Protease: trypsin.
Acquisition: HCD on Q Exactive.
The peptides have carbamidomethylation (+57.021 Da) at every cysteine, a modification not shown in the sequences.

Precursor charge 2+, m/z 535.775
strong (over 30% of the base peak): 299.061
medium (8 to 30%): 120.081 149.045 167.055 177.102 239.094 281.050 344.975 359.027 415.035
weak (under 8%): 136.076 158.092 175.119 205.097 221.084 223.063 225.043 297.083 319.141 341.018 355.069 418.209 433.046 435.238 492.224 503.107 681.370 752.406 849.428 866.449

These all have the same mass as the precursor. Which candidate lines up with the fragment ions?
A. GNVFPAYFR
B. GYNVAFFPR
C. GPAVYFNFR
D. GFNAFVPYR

Option D, GFNAFVPYR.

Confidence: 99%
Labelled peaks:
120.081: imm. F
136.076: imm. Y
158.092: y_1-NH3
175.119: y_1
177.102: a_2
205.097: b_2
319.141: b_3
418.209: y_3-NH3
435.238: y_3
681.370: y_5
752.406: y_6
849.428: y_7-NH3
866.449: y_7